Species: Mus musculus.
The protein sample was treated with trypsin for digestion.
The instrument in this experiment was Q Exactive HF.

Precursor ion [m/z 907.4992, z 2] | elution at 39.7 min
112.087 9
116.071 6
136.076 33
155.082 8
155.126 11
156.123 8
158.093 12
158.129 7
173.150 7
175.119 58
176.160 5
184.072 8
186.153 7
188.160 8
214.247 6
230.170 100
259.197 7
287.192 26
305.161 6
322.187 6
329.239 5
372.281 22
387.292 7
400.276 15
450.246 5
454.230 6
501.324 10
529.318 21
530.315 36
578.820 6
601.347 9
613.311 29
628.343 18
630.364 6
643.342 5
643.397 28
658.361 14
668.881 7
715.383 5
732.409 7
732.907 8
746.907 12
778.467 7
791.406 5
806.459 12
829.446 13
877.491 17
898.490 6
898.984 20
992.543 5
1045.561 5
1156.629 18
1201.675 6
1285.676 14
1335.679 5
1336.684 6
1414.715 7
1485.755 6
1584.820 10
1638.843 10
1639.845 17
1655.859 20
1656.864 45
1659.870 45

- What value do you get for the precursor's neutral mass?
  The expression (m/z − 1.00728) × 2 evaluates to 1812.984 Da.

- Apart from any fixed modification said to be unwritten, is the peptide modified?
  Yes, it has a TMT 6/10/11-plex tag on the N-terminus and a TMT 6/10/11-plex tag on K6.

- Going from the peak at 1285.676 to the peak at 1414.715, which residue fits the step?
  The two peaks differ by 129.039; this matches glutamate (E), residue mass 129.043.

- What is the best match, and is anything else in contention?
  [+229.1629]-GLEEGK[+229.1629]EYQFR
ID confidence: near certain

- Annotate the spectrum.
  230.170,cleaved tag
175.119,y1
136.076,immonium Y
613.311,y4
287.192,b1
372.281,a2
529.318,b3
898.984,p-NH3^2
1156.629,y7
400.276,b2
658.361,b4
1285.676,y8
158.093,y1-NH3
746.907,b9^2
501.324,a3
112.087,immonium R-NH3
601.347,b7^2
1414.715,y9
259.197,a1
898.490,p-H2O^2
578.820,y7^2
630.364,a4
305.161,y2-NH3
1201.675,b7
322.187,y2
715.383,b5
450.246,y3
643.342,y8^2

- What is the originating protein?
  Titin (Ttn, A2ASS6), residues 16432 to 16442.

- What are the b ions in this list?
  b1, b2, b3, b4, b5, b7 and b9.